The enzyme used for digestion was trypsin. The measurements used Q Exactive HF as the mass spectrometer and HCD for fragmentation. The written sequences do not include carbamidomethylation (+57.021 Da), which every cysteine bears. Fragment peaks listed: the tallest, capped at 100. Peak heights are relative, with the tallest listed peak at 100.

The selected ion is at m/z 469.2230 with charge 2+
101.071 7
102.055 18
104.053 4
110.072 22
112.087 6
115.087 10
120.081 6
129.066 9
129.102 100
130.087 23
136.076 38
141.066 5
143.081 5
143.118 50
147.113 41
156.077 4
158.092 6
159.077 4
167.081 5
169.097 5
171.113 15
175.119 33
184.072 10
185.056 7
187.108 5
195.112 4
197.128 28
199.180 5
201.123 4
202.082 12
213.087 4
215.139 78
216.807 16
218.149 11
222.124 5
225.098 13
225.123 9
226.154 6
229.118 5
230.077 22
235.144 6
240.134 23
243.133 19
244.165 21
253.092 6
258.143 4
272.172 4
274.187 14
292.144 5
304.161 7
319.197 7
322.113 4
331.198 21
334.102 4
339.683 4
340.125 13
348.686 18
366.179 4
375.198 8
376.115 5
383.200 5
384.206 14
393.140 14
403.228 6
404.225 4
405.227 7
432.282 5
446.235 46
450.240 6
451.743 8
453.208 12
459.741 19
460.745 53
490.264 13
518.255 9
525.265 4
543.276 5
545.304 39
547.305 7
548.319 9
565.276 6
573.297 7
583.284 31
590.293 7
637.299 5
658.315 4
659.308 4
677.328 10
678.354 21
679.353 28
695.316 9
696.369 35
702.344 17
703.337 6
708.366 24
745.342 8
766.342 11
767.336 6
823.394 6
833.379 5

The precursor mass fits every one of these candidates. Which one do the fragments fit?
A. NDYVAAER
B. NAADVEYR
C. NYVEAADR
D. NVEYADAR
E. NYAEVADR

Answer: A, NDYVAAER. Per candidate, the matched b and y ions number 9 for A, 2 for B, 2 for C, 2 for D and 2 for E.

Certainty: near certain, 99%
Labelled peaks: 102.055 = Imm-E; 112.087 = Imm-R-NH3; 136.076 = Imm-Y; 158.092 = y1-NH3; 175.119 = y1; 202.082 = a2; 230.077 = b2; 304.161 = y2; 375.198 = y3; 376.115 = b3-NH3; 393.140 = b3; 446.235 = y4; 545.304 = y5; 708.366 = y6; 823.394 = y7